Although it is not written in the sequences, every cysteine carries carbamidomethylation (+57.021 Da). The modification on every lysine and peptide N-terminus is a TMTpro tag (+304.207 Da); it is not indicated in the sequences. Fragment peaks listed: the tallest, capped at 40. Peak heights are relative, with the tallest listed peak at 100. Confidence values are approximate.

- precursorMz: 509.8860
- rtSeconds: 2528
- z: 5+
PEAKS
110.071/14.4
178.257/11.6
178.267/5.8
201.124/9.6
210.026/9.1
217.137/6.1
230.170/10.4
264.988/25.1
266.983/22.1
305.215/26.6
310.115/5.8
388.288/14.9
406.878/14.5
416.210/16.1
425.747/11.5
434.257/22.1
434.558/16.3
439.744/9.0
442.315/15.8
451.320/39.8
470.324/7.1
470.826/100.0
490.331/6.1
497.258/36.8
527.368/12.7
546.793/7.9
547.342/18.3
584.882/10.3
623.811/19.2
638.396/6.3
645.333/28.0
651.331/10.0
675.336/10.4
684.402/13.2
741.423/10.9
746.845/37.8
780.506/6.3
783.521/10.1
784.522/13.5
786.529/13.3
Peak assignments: 470.826: y3++ | 451.320: y1 | 746.845: b11++ | 497.258: b6++ | 305.215: cleaved tag | 434.257: b1 | 623.811: b9++ | 547.342: b2 | 416.210: b9+++ | 442.315: y2++ | 110.071: Imm-H | 684.402: b3 | 527.368: y4++ | 741.423: b4 | 584.882: y5++ | 439.744: b5++ | 546.793: b7++ | 490.331: internal-GK | 310.115: internal-GHD
Putative peptide: EIHGHDVD(-18.01)GMDLGKK
ID confidence: good
Modified residues: dehydration on D8; Monoisotopic mass: 2544.3940 Da; Bonds covered: 13 of 14; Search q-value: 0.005; Taxon: Mus musculus; Residues the ladder does not order: D8-G9

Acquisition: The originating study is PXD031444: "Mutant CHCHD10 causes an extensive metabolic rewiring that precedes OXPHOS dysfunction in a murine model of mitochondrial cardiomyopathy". Source species: Mus musculus. Conditions of this sample: material: heart. Digestion protease: trypsin. Instrument used: Orbitrap Fusion Lumos. Fragmentation used: HCD.